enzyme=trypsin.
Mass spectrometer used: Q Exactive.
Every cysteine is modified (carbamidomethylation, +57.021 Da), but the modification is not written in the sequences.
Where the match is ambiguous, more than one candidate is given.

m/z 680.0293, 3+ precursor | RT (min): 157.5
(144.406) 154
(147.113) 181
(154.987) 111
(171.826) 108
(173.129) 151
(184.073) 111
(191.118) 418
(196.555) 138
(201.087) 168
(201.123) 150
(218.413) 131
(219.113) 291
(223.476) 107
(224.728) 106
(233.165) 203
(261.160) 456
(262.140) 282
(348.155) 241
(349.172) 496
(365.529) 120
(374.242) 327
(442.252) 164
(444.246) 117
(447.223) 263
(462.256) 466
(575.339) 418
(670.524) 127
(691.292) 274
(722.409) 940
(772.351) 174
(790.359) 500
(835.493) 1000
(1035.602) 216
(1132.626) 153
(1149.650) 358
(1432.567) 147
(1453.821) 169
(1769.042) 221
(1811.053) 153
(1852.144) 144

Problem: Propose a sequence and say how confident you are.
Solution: FAEVEDVVNSILFLLSDK
ID confidence: very strong

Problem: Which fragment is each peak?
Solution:
835.49,y7
722.41,y6
790.36,b7
349.17,y3
462.26,y4
261.16,LF internal
191.12,a2
575.34,y5
1149.65,y10
374.24,ILF internal
219.11,b2
262.14,y2
691.29,b6
447.22,b4
348.16,b3
1035.60,y9
233.17,LF-28 internal
147.11,y1
772.35,b7-18
201.09,AE internal
1132.63,y10-17
173.13,SI-28 internal
201.12,SI internal
444.25,y4-18

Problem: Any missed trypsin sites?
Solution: Missed cleavages: none.

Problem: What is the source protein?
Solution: Dicarbonyl/L-xylulose reductase (DCXR, A0A671V8J5), residues 214 to 231.

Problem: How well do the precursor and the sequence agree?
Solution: The m/z should be 680.0296 in theory, so the error is -0.5 ppm.